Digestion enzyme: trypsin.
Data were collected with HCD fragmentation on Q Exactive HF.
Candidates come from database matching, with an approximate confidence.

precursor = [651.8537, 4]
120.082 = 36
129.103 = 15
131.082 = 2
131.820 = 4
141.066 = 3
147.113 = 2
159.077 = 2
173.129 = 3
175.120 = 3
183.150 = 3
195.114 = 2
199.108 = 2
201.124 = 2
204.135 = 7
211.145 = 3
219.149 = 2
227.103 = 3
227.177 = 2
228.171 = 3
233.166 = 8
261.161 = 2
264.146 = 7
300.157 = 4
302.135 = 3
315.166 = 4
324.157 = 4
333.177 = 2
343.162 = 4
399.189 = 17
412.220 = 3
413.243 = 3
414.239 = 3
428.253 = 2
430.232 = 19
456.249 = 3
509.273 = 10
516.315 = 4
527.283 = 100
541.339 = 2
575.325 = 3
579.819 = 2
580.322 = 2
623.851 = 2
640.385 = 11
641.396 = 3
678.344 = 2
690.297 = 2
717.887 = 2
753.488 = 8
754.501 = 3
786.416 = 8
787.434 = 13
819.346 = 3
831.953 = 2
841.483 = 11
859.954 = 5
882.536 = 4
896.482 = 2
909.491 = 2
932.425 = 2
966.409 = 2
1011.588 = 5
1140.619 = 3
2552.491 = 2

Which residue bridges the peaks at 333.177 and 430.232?
It works out to 97.055, which fits proline (P) (residue mass 97.053).

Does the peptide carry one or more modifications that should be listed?
None.

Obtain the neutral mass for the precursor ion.
M = (m/z − 1.00728) × 4 = 2603.386 Da.

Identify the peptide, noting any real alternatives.
VKGEILLEEEKSTDFVFIPPEGK
Estimated confidence: confident, 99%

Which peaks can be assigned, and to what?
- y5, 527.283
- F immonium, 120.082
- y4, 430.232
- y1-18, 129.103
- y7, 787.434
- y5-18, 509.273
- b14^2+, 786.416
- int FI-28, 233.166
- b7, 753.488
- y2, 204.135
- y5^2+, 264.146
- b9, 1011.588
- b15^2+, 859.954
- b8, 882.536
- int PPE, 324.157
- y3-18, 315.166
- int GEI, 300.157
- b2, 228.171
- y4-18, 412.220
- int PE, 227.103
- b10, 1140.619
- b4, 414.239
- b2-17, 211.145
- int GEIL, 413.243
- b16^2+, 909.491
- int KGEI, 428.253
- int PP, 195.114
- int FI, 261.161
- y1, 147.113
- y3, 333.177
- int IL, 227.177
- b4-17^2+, 199.108

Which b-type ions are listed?
b2, b4, b7, b8, b9, b10, b14, b15 and b16.

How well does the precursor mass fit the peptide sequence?
+4.7 ppm, based on a calculated m/z of 651.8506.

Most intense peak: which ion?
At m/z 527.283: y5, corresponding to the last 5 residues (PPEGK), charge 1+.

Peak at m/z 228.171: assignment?
m/z 228.171, ion b2, the first 2 residues (VK), charge 1+.